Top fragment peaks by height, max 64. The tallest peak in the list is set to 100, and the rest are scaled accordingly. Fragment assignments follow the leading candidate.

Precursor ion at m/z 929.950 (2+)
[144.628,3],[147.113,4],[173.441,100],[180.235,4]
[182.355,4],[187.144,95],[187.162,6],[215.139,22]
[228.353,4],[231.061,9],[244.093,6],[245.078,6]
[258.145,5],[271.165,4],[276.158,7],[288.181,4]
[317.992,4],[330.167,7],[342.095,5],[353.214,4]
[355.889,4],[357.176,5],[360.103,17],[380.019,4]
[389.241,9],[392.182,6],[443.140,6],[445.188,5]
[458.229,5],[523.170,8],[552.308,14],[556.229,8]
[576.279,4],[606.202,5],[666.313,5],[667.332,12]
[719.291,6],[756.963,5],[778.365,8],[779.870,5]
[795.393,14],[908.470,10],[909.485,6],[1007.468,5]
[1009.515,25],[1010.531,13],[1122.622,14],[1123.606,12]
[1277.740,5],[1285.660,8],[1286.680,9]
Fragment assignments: [(147.11, "y1+"), (187.14, "a2+"), (215.14, "b2+"), (231.06, "DD internal"), (244.09, "QD internal"), (245.08, "DE internal"), (258.15, "y2-H2O+"), (276.16, "y2+"), (330.17, "b3+"), (342.10, "DDE-H2O internal"), (357.18, "LQD internal"), (360.10, "DDE internal"), (389.24, "y3+"), (392.18, "DYL internal"), (445.19, "b4+"), (458.23, "TLQD internal"), (523.17, "DDEY internal"), (552.31, "y4+"), (556.23, "b5-H2O+"), (667.33, "y5+"), (719.29, "b6-H2O+"), (778.37, "y6-NH3+"), (795.39, "y6+"), (908.47, "y7+"), (1009.52, "y8+"), (1122.62, "y9+"), (1285.66, "y10+")]
Top hit: TIDDEYITLQDYLEK [50%] or TIDDEYITIQDYLEK [50%]

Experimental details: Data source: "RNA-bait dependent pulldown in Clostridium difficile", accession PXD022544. Sampled organism(s): Clostridioides difficile 630. RNA-binding proteins of Clostridium difficile strain 630 were captured from cell lysate with biotinylated bait RNAs on streptavidin beads and identified by mass spectrometry. Conditions of this sample: strain: 630; material: cell lysate; extract: RNA-bait pull-down eluate (streptavidin beads). Digestion was done with trypsin. Data were collected with HCD fragmentation on Orbitrap Fusion.